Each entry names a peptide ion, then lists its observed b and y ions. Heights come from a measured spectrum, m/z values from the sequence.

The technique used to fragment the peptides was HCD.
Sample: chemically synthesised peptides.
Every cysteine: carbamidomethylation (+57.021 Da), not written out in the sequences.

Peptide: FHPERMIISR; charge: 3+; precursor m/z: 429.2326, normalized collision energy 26
285.135 <23.0> b2;
388.234 <2.0> y6++;
501.282 <100.0> y8++;
569.811 <2.0> y9++

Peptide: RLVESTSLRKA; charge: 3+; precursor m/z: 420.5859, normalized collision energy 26
218.150 <2.0> y2;
244.171 <3.0> y4++;
249.655 <5.0> b4++;
270.192 <12.0> b2;
287.687 <20.0> y5++;
293.171 <2.0> b5++;
338.211 <17.0> y6++;
369.261 <54.0> b3;
374.251 <12.0> y3;
381.727 <24.0> y7++;
446.248 <2.0> y8++;
487.335 <35.0> y4;
495.783 <1.0> y9++;
498.303 <76.0> b4;
521.804 <6.0> b9++;
552.325 <1.0> y10++;
574.367 <100.0> y5;
585.336 <43.0> b5;
585.851 <15.0> b10++;
675.415 <27.0> y6;
686.383 <13.0> b6;
762.447 <19.0> y7;
773.415 <4.0> b7;
891.489 <2.0> y8

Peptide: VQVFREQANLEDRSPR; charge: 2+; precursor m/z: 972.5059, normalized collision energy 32
175.119 <8.6> y1;
228.134 <10.3> b2;
272.172 <19.0> y2;
359.204 <25.9> y3;
515.305 <98.3> y4;
630.332 <22.4> y5;
759.415 <6.9> b6;
793.408 <5.2> b13++;
872.458 <5.2> y7;
885.450 <67.2> b15++;
887.473 <5.2> b7;
1185.637 <5.2> b10;
1314.680 <31.0> b11;
1429.707 <100.0> b12

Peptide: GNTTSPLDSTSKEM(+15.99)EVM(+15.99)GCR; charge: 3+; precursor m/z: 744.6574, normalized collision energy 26
172.072 <10.0> b2;
273.119 <10.0> b3;
374.167 <3.0> b4;
392.171 <2.0> y3;
461.199 <5.0> b5;
539.206 <3.0> y4;
586.249 <2.0> y9++;
629.765 <2.0> y10++;
638.275 <2.0> y5;
680.289 <3.0> y11++;
723.805 <9.0> y12++;
733.327 <22.0> b14++;
767.317 <1.0> y6;
781.318 <10.0> y13++;
837.860 <4.0> y14++;
886.387 <100.0> y15++;
914.353 <2.0> y7;
920.901 <3.0> b17++;
929.903 <51.0> y16++;
949.411 <2.0> b18++;
980.426 <32.0> y17++;
1030.950 <14.0> y18++;
1043.396 <1.0> y8

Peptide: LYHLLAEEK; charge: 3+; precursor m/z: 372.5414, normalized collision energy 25
147.113 <14.0> y1;
238.621 <2.0> y4++;
264.152 <2.0> b4++;
276.155 <29.0> y2;
277.155 <4.0> b2;
405.198 <8.0> y3;
414.214 <60.0> b3;
420.235 <53.0> y7++;
420.734 <24.0> b7++;
476.235 <48.0> y4;
485.256 <2.0> b8++;
501.766 <100.0> y8++;
527.298 <19.0> b4;
589.319 <26.0> y5;
640.382 <5.0> b5;
702.403 <57.0> y6;
711.419 <3.0> b6;
839.462 <3.0> y7;
840.461 <3.0> b7

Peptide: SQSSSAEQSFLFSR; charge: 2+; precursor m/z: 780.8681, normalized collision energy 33
175.119 <13.0> y1;
216.098 <100.0> b2;
262.151 <27.0> y2;
303.130 <23.0> b3;
390.162 <2.0> b4;
409.219 <35.0> y3;
522.303 <23.0> y4;
548.231 <2.0> b6;
669.372 <19.0> y5;
677.274 <3.0> b7;
756.404 <39.0> y6;
884.462 <41.0> y7;
1013.505 <42.0> y8;
1084.542 <37.0> y9;
1171.574 <39.0> y10;
1258.606 <34.0> y11;
1345.638 <75.0> y12

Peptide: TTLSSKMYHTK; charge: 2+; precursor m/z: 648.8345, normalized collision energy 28
147.113 <22.0> y1;
203.103 <60.0> b2;
248.160 <49.0> y2;
385.219 <23.0> y3;
403.219 <6.0> b4;
491.245 <33.0> y8++;
525.258 <16.0> b9++;
547.787 <97.0> y9++;
548.283 <56.0> y4;
575.782 <26.0> b10++;
598.311 <38.0> y10++;
679.323 <31.0> y5;
749.386 <6.0> b7;
807.418 <17.0> y6;
894.450 <36.0> y7;
912.450 <8.0> b8;
981.482 <100.0> y8;
1049.508 <33.0> b9;
1094.566 <92.0> y9;
1150.556 <7.0> b10